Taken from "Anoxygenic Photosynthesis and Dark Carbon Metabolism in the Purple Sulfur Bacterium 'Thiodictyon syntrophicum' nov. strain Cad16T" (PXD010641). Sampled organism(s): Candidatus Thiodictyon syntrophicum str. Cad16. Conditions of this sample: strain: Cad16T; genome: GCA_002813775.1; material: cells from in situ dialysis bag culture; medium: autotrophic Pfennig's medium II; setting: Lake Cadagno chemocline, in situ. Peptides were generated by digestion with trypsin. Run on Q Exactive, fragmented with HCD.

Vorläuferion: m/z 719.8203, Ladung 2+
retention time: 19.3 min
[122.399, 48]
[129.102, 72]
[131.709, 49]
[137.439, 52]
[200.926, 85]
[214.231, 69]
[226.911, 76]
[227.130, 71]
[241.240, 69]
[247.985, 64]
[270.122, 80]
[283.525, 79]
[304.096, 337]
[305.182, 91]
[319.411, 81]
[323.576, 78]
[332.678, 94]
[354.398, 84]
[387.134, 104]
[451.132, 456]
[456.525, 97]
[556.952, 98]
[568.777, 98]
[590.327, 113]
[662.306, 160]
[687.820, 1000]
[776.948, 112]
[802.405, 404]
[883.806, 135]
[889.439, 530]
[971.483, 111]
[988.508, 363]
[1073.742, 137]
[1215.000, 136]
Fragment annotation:
305.18 y3 +TGK
590.33 y5 +RE
802.41 y7 +PD
889.44 y8 +S
988.51 y9 +V
662.31 y12^2+ +GMM[+15.9949]
304.10 b3 +DGM
451.13 b4 +M[+15.9949]
129.10 y1-H2O
971.48 y9-NH3
387.13 b4-CH4SO
687.82 parent-CH4SO^2+
ID: DGMM[+15.9949]VSPDRETGK (0.98)
Modifications: oxidation on M4
Formula: C56H95N17O23S2
Mass error: +2.2 ppm
Taxon: Candidatus Thiodictyon